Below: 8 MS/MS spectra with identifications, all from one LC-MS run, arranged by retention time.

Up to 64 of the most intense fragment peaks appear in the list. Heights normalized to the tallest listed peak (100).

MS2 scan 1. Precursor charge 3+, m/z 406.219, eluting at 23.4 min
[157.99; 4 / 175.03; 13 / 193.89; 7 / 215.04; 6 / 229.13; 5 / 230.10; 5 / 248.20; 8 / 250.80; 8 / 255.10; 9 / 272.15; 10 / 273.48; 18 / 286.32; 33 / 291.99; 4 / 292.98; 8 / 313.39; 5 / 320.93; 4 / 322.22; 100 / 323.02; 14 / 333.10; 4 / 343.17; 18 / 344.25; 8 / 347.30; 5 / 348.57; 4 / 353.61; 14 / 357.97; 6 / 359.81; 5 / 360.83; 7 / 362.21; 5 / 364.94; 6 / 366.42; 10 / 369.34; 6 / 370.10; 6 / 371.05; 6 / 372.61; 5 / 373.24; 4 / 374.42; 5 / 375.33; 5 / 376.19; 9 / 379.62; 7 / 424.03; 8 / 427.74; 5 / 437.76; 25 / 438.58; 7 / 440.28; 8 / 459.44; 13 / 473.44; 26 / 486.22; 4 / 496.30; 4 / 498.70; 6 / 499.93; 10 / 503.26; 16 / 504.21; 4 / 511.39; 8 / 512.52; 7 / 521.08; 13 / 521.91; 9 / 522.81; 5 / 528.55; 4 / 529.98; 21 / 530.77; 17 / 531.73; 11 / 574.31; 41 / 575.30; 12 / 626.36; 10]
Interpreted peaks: y1 (175.03), y2-NH3 (255.10), y2 (272.15), b4^2+ (322.22), y3 (343.17), b6^2+ (437.76), b2-NH3 (440.28), b7^2+ (473.44), y4 (503.26), y4 iso1 (504.21), y5 (574.31), y5 iso1 (575.30)
Interpretation: (tmt)-RAADAC(cam)APR (99%)

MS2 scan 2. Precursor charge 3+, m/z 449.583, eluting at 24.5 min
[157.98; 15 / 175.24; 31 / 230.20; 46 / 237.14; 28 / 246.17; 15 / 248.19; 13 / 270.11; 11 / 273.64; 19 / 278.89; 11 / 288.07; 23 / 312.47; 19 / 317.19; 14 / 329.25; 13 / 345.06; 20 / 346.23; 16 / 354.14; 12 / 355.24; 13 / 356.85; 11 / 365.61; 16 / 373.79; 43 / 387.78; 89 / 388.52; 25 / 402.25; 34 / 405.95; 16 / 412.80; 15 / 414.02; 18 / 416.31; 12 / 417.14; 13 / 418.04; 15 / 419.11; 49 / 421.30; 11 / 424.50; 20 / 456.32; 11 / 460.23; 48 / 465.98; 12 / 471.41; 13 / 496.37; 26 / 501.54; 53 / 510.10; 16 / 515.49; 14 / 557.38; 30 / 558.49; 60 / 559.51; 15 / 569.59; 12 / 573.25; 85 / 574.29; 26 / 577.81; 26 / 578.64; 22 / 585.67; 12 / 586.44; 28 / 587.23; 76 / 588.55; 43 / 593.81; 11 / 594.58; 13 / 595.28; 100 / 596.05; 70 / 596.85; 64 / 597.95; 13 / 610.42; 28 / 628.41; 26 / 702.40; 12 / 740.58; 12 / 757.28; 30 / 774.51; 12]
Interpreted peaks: y1 (175.24), b2^2+ (237.14), b1 (317.19), y4 (460.23), b7^2+ (501.54), b8^2+ (558.49), y5 (573.25), b9^2+ (587.23), y6 (702.40), b5 (774.51)
Interpretation: (tmt)-SRTAEINNGR (99%)

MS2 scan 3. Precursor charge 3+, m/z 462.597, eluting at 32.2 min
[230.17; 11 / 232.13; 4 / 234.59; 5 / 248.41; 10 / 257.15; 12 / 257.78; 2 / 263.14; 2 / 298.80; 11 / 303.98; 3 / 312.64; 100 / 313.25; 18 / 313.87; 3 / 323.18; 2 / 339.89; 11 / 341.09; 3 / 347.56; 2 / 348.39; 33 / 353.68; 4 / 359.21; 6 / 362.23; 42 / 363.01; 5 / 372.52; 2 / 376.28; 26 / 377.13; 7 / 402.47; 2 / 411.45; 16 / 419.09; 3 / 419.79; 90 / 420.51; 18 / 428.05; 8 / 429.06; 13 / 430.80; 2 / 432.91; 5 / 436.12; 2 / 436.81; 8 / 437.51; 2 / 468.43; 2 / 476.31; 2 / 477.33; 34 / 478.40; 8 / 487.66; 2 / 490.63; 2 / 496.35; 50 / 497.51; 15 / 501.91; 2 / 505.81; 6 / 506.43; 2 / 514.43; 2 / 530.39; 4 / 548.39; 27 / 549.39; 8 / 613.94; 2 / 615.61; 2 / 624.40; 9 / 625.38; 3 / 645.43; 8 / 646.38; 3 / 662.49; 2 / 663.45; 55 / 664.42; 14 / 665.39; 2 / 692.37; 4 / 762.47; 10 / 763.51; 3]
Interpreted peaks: b3^2+ (312.64), b1 (359.21), b4^2+ (362.23), y1 (376.28), y1 iso1 (377.13), b5^2+ (419.79), y6-H2O^2+ (436.81), y2 (477.33), y2 iso1 (478.40), b2 (496.35), b2 iso1 (497.51), y7^2+ (514.43), y3-H2O (530.39), y3 (548.39), y3 iso1 (549.39), b3 (624.40), b3 iso1 (625.38), y4 (663.45), y4 iso1 (664.42), y5 (762.47), y5 iso1 (763.51)
Interpretation: (tmt)-EHQVDATK(tmt) (99%)

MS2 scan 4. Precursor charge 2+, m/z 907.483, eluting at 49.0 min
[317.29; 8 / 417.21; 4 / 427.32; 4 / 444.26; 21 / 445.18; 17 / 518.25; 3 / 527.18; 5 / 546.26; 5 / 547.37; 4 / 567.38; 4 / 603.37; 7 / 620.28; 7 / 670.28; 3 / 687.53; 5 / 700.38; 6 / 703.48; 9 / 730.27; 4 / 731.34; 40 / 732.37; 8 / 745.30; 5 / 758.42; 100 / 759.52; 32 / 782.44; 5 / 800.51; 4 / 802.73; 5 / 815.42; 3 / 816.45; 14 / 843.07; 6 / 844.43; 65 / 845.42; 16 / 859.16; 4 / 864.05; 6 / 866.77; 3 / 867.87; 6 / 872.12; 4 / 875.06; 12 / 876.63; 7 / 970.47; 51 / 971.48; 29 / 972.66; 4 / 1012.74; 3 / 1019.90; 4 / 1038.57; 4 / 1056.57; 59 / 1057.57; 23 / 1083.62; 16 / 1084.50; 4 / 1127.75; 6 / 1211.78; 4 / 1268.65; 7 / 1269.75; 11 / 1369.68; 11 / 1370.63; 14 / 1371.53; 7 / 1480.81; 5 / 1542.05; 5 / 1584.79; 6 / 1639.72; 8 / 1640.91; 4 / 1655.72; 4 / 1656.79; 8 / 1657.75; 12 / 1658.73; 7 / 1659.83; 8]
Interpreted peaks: b1 (317.29), a2 (417.21), y4 (444.26), a3 (518.25), b3 (546.26), b4 (603.37), y6-NH3 (670.28), a5 (703.48), b5 (731.34), b5 iso1 (732.37), y7 (758.42), y7 iso1 (759.52), a6 (816.45), b6 (844.43), b6 iso1 (845.42), y9 (970.47), y9 iso1 (971.48), b8-H2O (1038.57), b8 (1056.57), b8 iso1 (1057.57), y10 (1083.62), y10 iso1 (1084.50), y12 (1268.65), y13 (1369.68), b11 (1370.63), b11 iso1 (1371.53), y14-NH3 (1480.81), b14 (1639.72), b14 iso1 (1640.91)
Interpretation: (tmt)-SQTGQLPDANEGLVR (99%)

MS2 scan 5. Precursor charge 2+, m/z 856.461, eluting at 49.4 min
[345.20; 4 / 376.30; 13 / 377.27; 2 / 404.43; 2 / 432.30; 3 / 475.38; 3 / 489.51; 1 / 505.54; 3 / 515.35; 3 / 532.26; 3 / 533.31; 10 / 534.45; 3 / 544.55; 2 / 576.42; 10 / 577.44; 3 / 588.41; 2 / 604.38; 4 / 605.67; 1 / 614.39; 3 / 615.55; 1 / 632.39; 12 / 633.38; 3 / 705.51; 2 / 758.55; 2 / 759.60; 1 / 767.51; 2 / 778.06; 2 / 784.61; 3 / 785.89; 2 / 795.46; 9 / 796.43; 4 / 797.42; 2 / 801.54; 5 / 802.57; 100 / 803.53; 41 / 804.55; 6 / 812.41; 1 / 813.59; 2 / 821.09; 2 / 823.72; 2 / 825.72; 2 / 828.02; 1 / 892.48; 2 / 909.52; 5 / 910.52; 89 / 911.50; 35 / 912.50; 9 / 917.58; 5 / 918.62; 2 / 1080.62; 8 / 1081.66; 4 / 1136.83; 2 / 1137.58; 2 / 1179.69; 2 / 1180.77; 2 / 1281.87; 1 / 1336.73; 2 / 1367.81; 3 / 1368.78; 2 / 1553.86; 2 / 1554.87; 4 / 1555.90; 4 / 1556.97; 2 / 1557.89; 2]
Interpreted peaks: b1 (345.20), y1 (376.30), y1 iso1 (377.27), b2 (432.30), y2 (475.38), b3-H2O (515.35), b3 (533.31), b3 iso1 (534.45), y3 (576.42), y3 iso1 (577.44), a4 (604.38), b4-H2O (614.39), b4-H2O iso1 (615.55), b4 (632.39), b4 iso1 (633.38), y4 (705.51), a5 (767.51), y5-H2O (784.61), b5 (795.46), b5 iso1 (796.43), y5 (802.57), y5 iso1 (803.53), b6-H2O (892.48), b6 (910.52), b6 iso1 (911.50), y6 (917.58), y6 iso1 (918.62), y7 (1080.62), y7 iso1 (1081.66), y8 (1179.69), b10 (1336.73), y10 (1367.81), y10 iso1 (1368.78)
Interpretation: (tmt)-DSTVYDPETVK(tmt) (99%)

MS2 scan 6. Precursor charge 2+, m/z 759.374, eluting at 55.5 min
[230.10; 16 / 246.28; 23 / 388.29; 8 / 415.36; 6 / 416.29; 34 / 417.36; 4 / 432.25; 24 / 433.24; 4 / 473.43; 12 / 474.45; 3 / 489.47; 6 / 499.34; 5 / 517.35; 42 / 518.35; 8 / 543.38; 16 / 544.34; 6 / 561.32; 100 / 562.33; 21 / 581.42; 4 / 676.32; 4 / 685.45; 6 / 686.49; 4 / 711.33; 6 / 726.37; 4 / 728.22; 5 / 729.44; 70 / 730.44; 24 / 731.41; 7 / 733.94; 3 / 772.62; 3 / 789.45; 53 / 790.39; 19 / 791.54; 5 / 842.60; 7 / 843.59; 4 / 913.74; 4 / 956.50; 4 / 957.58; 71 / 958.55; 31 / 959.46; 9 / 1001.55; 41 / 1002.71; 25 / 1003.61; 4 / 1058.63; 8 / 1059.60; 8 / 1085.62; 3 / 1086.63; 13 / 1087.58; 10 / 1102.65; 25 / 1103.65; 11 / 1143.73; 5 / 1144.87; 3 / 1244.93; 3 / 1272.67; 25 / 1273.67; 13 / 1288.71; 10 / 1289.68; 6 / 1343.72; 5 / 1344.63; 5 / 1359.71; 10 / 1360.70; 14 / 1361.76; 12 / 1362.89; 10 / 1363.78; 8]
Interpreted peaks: y2 (246.28), a1 (388.29), y4-NH3 (415.36), b1 (416.29), b1 iso1 (417.36), y4 (432.25), y4 iso1 (433.24), a2 (489.47), b2-H2O (499.34), b2 (517.35), b2 iso1 (518.35), y5 (561.32), y5 iso1 (562.33), y6 (676.32), b4-H2O (711.33), b4 (729.44), b4 iso1 (730.44), y7 (789.45), y7 iso1 (790.39), b5 (842.60), b5 iso1 (843.59), b6 (957.58), b6 iso1 (958.55), y9 (1001.55), y9 iso1 (1002.71), a7 (1058.63), y10-NH3 (1085.62), b7 (1086.63), b7 iso1 (1087.58), y10 (1102.65), y10 iso1 (1103.65), b8 (1143.73), b8 iso1 (1144.87), b9 (1272.67), b9 iso1 (1273.67), b10 (1343.72)
Interpretation: (tmt)-WTPDLDEGEAR (99%)

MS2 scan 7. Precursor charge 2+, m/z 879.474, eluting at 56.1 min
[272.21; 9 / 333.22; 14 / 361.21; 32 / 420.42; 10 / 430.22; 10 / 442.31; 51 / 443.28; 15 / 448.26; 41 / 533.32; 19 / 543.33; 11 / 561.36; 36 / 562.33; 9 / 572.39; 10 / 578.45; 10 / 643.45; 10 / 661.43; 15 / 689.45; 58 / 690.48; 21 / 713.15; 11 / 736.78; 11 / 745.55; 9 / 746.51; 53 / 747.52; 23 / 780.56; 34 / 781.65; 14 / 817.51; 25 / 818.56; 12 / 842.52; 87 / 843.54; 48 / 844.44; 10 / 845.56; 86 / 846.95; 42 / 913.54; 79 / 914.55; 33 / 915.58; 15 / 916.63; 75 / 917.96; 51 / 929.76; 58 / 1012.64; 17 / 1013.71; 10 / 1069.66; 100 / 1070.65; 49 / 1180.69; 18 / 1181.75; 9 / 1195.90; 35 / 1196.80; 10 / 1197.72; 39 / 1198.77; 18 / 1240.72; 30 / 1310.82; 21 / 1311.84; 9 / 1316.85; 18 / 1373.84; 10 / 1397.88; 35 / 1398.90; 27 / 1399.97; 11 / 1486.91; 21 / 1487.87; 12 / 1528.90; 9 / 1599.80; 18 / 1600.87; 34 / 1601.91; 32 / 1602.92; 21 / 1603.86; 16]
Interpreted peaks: y2 (272.21), a1 (333.22), b1 (361.21), a2 (420.42), b2-H2O (430.22), y4 (442.31), y4 iso1 (443.28), b2 (448.26), a3 (533.32), b3-H2O (543.33), b3 (561.36), b3 iso1 (562.33), a4 (661.43), b4 (689.45), b4 iso1 (690.48), y7 (745.55), b5 (746.51), b5 iso1 (747.52), a6 (817.51), y8 (842.52), y8 iso1 (843.54), b6 (845.56), y9 (913.54), y9 iso1 (914.55), b7 (916.63), y10 (1012.64), y11 (1069.66), y11 iso1 (1070.65), y12-NH3 (1180.69), y12-NH3 iso1 (1181.75), y12 (1197.72), y12 iso1 (1198.77), y13 (1310.82), y13 iso1 (1311.84), b11 (1316.85), b12 (1373.84), y14 (1397.88), y14 iso1 (1398.90), b13 (1486.91), b13 iso1 (1487.87)
Interpretation: (tmt)-MSLQGVAPSSEGIPR (99%)

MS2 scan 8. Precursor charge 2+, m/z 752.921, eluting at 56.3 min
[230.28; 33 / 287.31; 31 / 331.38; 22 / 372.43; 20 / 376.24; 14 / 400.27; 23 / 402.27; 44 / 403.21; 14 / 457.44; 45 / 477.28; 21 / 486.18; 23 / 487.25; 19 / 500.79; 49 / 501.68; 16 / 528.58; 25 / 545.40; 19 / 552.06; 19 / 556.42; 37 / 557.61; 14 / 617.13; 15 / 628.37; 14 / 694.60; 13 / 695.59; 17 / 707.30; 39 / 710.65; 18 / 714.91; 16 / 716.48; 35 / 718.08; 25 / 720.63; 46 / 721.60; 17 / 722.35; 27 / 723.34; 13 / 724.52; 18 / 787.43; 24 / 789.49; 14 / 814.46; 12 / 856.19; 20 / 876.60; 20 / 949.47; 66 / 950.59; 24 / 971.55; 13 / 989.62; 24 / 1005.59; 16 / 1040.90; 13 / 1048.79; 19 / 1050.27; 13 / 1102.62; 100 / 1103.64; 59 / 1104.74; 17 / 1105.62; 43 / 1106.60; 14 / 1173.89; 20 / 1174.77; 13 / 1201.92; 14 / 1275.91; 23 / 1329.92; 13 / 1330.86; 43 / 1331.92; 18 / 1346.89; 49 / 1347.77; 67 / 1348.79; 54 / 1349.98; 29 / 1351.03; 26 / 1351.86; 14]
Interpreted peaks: b1 (287.31), a2 (372.43), b2 (400.27), b3 (457.44), b4 (556.42), b4 iso1 (557.61), b5 (716.48), b6 (787.43), y7 (789.49), y8 (949.47), y8 iso1 (950.59), b8-H2O (971.55), b8 (989.62), y9 (1048.79), b9 (1102.62), b9 iso1 (1103.64), y10 (1105.62), y10 iso1 (1106.60), b10 (1201.92), b11 (1330.86), b11 iso1 (1331.92)
Interpretation: (tmt)-GLGVC(cam)ATTLVER (99%)

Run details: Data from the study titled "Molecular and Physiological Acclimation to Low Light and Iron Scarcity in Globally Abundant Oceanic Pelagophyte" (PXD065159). Sample origin: Pelagomonas calceolata. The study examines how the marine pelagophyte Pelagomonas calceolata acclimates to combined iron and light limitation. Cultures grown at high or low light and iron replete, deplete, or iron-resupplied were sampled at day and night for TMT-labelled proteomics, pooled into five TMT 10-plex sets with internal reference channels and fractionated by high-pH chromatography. Cell pellets lysed, proteins reduced, alkylated, trypsin digested, C18 desalted, TMT10plex labelled with pooled reference channels, five sets fractionated by high-pH C18 and analysed on an LTQ Orbitrap Velos. The sample: strain: CCMP1756; material: cells; medium: Aquil synthetic seawater; mixed conditions: iron replete, deplete and resupply at high and low light, day and night, plus pooled reference; fraction: 10. Enzymatic digestion was performed using trypsin. Instrument: LTQ Orbitrap Velos, CID. Fragment masses are of low resolution, good to about 0.5 m/z.